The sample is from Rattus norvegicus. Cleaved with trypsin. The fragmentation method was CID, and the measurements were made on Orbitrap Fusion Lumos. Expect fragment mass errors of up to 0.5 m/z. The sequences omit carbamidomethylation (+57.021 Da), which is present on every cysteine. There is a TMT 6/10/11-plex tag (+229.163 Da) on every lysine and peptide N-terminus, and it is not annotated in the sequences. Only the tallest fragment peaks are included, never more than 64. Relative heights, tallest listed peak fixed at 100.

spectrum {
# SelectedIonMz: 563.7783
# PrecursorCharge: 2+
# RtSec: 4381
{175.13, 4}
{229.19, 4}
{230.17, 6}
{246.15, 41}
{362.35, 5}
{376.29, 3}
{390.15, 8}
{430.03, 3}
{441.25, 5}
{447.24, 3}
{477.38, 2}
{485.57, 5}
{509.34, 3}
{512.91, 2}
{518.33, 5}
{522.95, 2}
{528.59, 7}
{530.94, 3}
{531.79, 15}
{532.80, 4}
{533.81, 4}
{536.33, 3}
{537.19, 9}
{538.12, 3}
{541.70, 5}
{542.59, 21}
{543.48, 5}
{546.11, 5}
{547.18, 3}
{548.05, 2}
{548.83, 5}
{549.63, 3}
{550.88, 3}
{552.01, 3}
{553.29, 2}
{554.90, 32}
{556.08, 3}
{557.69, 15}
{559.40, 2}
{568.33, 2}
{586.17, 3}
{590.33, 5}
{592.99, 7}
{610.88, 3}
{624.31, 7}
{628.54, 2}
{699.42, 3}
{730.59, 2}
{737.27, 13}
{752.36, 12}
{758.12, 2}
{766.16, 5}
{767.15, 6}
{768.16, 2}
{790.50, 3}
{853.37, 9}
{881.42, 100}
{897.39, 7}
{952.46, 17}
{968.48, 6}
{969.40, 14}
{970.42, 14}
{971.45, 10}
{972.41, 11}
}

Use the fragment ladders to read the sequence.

At charge 2+, a precursor m/z of 563.7783 gives a neutral mass of 1125.542 Da.

y fragments, read from the C-terminus, starting with one water and one proton (19.018):
y1 175.13: +156.11 = R
y2 246.15: +71.02 = A
y? 590.33: +344.18 = an unread stretch
y? 737.27: +146.94 = F
MH+ exceeds the last y ion by 389.28, corresponding to C(+57.02) with the terminal +229.16

b ladder, starting at 1.007 for a proton, read from the N-terminus:
b1 390.15: +389.14 = C(+57.02) with the terminal +229.16
b2 537.19: +147.04 = F
b3 624.31: +87.12 = S
b4 752.36: +128.05 = Q
b5 881.42: +129.06 = E
b6 952.46: +71.04 = A
From the last b ion to the whole peptide (MH+ - H2O): 156.08 = R

The matched peptide is CFSQEAR, calculated mass 1125.544 Da.

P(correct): 95%
Annotated peaks: [(175.13, "y1"), (246.15, "y2"), (590.33, "y5"), (737.27, "y6"), (390.15, "b1"), (537.19, "b2"), (624.31, "b3"), (752.36, "b4"), (881.42, "b5"), (952.46, "b6"), (229.19, "y2-NH3"), (509.34, "a2"), (853.37, "a5"), (554.90, "precursor-H2O²⁺"), (538.12, "b2+i")]